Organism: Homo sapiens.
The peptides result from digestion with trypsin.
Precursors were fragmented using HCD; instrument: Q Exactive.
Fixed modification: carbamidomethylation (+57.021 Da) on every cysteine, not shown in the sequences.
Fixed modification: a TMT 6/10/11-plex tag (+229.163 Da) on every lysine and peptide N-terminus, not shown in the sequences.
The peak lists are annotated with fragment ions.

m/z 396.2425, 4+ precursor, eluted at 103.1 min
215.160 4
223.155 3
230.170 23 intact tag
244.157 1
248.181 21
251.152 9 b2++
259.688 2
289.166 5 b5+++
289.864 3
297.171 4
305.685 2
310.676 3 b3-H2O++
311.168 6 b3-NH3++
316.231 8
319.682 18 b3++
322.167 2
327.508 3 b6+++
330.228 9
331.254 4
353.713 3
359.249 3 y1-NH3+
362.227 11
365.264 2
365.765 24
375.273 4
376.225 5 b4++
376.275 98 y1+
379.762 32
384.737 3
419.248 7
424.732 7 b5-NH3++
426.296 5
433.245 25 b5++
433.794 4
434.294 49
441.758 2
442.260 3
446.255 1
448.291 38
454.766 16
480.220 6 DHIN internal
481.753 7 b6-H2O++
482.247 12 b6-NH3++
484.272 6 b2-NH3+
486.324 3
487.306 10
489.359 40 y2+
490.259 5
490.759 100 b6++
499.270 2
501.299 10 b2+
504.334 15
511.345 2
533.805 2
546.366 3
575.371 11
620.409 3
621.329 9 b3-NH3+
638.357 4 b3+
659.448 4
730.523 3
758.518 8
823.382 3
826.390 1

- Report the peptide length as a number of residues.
  The peptide has 9 residues.

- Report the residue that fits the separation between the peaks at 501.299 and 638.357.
  The spacing of 137.058 matches histidine (H), whose residue mass is 137.059.

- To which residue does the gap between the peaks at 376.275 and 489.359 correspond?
  The difference is 113.084, which corresponds to leucine or isoleucine (L/I), residue mass 113.084.

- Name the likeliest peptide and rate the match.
  * RDHINDIIK, secure, 99%